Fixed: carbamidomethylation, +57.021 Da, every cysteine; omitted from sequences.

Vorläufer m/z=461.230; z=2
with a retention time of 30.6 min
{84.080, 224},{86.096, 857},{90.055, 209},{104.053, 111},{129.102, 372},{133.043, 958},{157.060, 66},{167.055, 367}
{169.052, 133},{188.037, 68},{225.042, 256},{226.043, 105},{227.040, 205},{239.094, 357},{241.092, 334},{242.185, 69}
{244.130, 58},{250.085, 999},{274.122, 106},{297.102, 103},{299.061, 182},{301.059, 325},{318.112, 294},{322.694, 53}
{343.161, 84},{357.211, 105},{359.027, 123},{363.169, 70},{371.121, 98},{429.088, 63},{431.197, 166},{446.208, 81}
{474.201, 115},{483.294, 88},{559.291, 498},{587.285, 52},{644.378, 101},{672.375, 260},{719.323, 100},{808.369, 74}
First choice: IKDAMICA
Match probability: 0.99
Could also be: n/a
Mods: only the fixed ones | Elemental formula: C38H68N10O12S2 | Explained intensity: 57% | Bond coverage: 6 of 7 | Measured neutral mass: 920.445 Da | Specificity: one end was not made by the enzyme | Residues whose order the peaks leave open: A4-M5
Ions assigned:
ion	m/z
y1	90.06
y2	250.09
y3	363.17
y7	808.37
b2	242.19
b3	357.21
b5	559.29
b6	672.38
a6	644.38
DAM internal	318.11
DAMI internal	431.20
KDAM internal	446.21
K-NH3 immonium	84.08
L/I immonium	86.10
M immonium	104.05
C(cam) immonium	133.04

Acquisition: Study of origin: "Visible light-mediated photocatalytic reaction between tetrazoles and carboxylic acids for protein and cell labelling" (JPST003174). Protease for the digest: trypsin. Fragmented using HCD.